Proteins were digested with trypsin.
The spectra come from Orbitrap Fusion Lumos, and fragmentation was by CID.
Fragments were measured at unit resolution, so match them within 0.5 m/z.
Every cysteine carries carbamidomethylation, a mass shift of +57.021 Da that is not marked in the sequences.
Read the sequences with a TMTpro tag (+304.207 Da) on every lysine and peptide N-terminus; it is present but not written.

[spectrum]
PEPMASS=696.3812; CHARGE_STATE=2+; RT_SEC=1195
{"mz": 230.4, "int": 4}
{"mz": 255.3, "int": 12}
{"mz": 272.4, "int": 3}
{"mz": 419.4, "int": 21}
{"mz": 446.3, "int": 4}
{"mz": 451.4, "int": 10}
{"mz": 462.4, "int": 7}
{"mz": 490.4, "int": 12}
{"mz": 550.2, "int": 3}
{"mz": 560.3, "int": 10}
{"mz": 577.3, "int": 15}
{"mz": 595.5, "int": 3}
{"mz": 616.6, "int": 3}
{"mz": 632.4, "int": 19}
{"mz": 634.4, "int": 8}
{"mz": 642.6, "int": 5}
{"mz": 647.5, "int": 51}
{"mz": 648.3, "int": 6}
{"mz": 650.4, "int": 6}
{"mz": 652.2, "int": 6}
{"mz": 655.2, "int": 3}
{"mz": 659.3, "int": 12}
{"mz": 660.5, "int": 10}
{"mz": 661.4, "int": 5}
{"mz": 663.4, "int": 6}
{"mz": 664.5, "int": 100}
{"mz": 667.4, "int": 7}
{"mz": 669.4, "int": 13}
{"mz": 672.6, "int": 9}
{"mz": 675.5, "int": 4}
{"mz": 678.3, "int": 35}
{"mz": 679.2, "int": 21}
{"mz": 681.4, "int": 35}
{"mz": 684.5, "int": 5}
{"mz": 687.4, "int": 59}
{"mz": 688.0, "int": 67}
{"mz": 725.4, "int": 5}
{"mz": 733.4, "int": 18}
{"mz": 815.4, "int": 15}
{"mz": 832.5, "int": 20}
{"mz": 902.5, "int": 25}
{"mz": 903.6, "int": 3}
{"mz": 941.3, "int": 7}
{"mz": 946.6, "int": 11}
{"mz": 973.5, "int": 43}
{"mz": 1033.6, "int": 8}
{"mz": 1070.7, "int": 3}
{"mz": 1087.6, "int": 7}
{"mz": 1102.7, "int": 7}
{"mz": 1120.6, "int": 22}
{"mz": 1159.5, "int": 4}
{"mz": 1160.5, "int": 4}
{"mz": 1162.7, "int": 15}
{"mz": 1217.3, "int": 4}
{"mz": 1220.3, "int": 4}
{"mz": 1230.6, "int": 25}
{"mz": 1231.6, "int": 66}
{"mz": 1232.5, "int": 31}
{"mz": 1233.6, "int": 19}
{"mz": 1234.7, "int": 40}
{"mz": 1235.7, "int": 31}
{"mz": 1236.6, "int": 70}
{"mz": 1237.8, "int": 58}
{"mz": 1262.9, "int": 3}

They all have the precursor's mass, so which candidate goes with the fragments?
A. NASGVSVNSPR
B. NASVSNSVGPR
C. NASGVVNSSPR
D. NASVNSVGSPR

C.

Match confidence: firm
Labelled peaks: b1 419.4, y4 446.3, a2 462.4, b2 490.4, b3-NH3 or y5 560.3, b3 577.3, b4 634.4, y6 659.3, prec-H2O^2 687.4, b5 733.4, y8 815.4, b6 832.5, y9 902.5, y9 iso1 903.6, b7 946.6, y10 973.5, b8 1033.6, b9-H2O 1102.7, b9 1120.6